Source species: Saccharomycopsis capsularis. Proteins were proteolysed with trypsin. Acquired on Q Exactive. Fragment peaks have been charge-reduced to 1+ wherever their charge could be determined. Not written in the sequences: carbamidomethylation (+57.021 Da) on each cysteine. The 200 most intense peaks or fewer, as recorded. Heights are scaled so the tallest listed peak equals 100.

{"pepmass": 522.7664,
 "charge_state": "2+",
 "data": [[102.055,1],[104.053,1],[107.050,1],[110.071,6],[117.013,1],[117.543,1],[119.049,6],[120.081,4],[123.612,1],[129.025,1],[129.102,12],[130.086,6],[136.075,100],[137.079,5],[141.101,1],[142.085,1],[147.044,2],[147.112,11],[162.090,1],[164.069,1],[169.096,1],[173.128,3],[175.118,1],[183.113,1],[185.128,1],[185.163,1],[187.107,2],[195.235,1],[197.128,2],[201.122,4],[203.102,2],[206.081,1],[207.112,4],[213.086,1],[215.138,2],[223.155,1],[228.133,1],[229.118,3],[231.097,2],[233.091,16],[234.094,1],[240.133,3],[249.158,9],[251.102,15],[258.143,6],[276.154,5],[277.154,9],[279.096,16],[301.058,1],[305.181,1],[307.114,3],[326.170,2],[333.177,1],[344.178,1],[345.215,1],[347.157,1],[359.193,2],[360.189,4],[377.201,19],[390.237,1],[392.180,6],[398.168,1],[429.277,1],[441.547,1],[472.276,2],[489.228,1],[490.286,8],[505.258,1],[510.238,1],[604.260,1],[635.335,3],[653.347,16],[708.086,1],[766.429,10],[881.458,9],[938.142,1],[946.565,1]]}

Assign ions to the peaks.
102.055  imm. E
129.102  y1-H2O
130.086  y1-NH3
136.075  imm. Y
137.079  imm. Y iso1
147.112  y1
197.128  internal-LT-H2O
201.122  internal-DI-CO
203.102  internal-TE-CO
213.086  internal-TE-H2O
215.138  internal-LT
229.118  internal-DI
231.097  internal-TE
249.158  internal-IY-CO
251.102  a2
258.143  y2-H2O
276.154  y2
277.154  internal-IY
279.096  b2
326.170  internal-LTE-H2O
344.178  internal-LTE
359.193  y3-H2O
377.201  y3
390.237  internal-IYL
392.180  b3
472.276  y4-H2O
490.286  y4
635.335  y5-H2O
653.347  y5
766.429  y6
881.458  y7

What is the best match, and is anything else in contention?
1. YDIYLTEK (prob. 99%)